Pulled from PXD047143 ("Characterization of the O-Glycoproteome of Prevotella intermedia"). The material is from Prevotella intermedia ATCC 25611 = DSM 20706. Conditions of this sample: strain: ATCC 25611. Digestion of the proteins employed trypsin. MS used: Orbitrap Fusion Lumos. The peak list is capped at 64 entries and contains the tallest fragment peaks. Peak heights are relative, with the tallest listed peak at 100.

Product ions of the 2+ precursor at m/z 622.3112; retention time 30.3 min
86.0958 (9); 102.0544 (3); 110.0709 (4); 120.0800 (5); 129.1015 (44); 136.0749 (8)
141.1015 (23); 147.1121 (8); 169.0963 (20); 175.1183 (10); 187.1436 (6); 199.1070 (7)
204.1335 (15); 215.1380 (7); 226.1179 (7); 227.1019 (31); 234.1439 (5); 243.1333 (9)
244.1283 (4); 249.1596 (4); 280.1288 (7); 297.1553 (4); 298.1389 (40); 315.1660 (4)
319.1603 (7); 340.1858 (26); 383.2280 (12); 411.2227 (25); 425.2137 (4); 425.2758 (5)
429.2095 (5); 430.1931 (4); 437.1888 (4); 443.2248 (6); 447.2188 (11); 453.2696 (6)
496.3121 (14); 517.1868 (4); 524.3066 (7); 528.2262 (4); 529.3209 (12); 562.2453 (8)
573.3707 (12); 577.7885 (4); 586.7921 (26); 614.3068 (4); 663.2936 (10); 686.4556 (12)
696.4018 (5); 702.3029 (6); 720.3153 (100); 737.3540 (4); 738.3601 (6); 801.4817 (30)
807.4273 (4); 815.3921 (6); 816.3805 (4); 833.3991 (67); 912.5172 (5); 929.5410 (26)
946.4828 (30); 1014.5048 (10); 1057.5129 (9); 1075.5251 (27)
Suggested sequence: APELLGTDQDGK - secure
PTMs: none
Elemental formula: C52H86N14O21
Theoretical neutral mass: 1242.6092 Da
Share of listed intensity explained: 74%
Cleavages seen: 11 of 11
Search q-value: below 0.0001
Neutral mass: 1242.608 Da
Order not shown by the fragments: none
Fragment ions:
y(1)	147.1121
y(2)	204.1335
y(3)	319.1603
y(4)	447.2188
y(5)	562.2453
y(6)	663.2936
y(7)	720.3153
y(8)	833.3991
y(9)	946.4828
y(10)	1075.5251
y(11)++	586.7921
b(2)	169.0963
b(3)	298.1389
b(4)	411.2227
b(5)	524.3066
y(1)-H2O	129.1015
y(4)-H2O	429.2095
y(4)-NH3	430.1931
y(7)-H2O	702.3029
y(8)-H2O	815.3921
y(10)-H2O	1057.5129
y(11)-H2O++	577.7885
b(3)-H2O	280.1288
a(2)	141.1015
a(4)	383.2280
a(5)	496.3121
int PE-CO	199.1070
int EL-CO	215.1380
int PE	227.1019
int EL	243.1333
int PEL	340.1858
int PELL	453.2696
imm L/I	86.0958
imm E	102.0544
Probably co-isolated: ADKQDLSLVVR (2+), giving y(1) 175.1183, b(3) 315.1660, b(4) 443.2248, y(5) 573.3707, y(6) 686.4556, y(7) 801.4817, y(8) 929.5410